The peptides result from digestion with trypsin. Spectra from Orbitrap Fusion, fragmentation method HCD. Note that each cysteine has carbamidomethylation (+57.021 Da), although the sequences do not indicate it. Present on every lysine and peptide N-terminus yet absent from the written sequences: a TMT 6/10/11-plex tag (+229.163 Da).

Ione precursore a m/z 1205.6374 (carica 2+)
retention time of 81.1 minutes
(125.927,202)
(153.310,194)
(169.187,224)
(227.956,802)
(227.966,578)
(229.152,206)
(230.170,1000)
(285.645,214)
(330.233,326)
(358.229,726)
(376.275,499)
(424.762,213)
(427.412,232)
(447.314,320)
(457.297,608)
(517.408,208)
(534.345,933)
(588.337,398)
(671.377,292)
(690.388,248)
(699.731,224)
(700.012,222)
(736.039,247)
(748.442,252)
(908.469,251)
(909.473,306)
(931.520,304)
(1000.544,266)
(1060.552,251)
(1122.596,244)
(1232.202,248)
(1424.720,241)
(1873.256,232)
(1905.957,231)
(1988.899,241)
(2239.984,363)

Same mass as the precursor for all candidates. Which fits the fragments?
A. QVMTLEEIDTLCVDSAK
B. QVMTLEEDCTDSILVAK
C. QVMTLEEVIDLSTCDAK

A - QVMTLEEIDTLCVDSAK. Matched ions (b and y): 11 for A, 7 for B and 7 for C.

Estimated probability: 99%
Ions assigned:
m/z 230.17: intact tag
m/z 330.23: a1
m/z 358.23: b1
m/z 376.28: y1
m/z 447.31: y2
m/z 457.30: b2
m/z 534.35: y3
m/z 588.34: b3
m/z 671.38: b4-H2O
m/z 748.44: y5
m/z 908.47: y6
m/z 931.52: b6
m/z 1060.55: b7
m/z 1122.60: y8